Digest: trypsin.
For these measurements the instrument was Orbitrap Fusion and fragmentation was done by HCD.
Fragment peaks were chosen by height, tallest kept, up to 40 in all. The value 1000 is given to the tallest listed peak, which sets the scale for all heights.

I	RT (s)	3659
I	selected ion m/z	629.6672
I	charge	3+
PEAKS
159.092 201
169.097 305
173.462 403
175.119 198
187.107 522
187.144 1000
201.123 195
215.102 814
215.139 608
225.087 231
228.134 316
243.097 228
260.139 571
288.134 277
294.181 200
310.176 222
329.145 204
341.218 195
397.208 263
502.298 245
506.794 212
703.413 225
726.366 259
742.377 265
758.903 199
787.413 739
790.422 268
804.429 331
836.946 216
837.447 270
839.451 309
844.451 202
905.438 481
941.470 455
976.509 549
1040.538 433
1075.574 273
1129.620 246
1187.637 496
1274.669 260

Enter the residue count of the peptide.
Number of residues: 18.

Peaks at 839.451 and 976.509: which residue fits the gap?
Here the gap is 137.058, a match for histidine (H) with its residue mass of 137.059.

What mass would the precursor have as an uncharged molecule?
1885.980 Da, from (m/z − 1.00728) × 3.

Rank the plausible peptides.
VDVGGVDGLVHISEISYK
ID confidence: 0.99
Alternatives: -

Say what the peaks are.
310.176: y2; 397.208: y3; 726.366: y6; 839.451: y7; 976.509: y8; 1075.574: y9; 758.903: y14^2; 787.413: y15^2; 836.946: y16^2; 215.102: b2; 187.107: a2; 329.145: int. DVGG; 837.447: y16^2 M+1

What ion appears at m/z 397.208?
For m/z 397.208, the assignment is y3: the last 3 residues (SYK), charge 1+.

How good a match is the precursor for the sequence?
+0.6 ppm, based on a calculated m/z of 629.6668.